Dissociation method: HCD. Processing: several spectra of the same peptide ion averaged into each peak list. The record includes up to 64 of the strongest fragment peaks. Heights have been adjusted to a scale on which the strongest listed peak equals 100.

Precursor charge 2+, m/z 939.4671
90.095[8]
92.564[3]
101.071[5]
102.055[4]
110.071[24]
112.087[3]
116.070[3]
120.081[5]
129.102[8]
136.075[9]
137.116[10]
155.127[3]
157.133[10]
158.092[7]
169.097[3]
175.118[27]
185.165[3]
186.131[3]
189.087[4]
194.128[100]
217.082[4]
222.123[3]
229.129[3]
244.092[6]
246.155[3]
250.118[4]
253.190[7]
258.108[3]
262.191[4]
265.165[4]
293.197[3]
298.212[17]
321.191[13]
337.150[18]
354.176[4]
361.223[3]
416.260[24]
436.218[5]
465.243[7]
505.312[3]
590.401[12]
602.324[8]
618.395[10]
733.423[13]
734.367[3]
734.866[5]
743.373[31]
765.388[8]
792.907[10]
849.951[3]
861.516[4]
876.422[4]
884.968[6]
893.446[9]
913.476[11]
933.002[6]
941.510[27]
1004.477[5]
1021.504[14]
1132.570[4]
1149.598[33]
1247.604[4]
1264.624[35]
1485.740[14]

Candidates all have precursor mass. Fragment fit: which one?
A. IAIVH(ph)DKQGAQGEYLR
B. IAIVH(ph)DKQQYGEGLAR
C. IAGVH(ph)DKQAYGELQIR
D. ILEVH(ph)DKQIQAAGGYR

B.

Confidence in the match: firm
Fragment annotation:
| m/z | ion |
|---|---|
| 101.071 | immonium Q |
| 102.055 | immonium E |
| 110.071 | immonium H |
| 112.087 | immonium R-17 |
| 136.075 | immonium Y |
| 157.133 | a2 |
| 158.092 | y1-17 |
| 175.118 | y1 |
| 229.129 | y2-17 |
| 244.092 | internal GEG |
| 246.155 | y2 |
| 298.212 | b3 |
| 416.260 | y4 |
| 602.324 | y6 |
| 765.388 | y7 |
| 876.422 | y8-17 |
| 893.446 | y8 |
| 1004.477 | y9-17 |
| 1021.504 | y9 |
| 1132.570 | y10-17 |
| 1149.598 | y10 |
| 1247.604 | y11-17 |
| 1264.624 | y11 |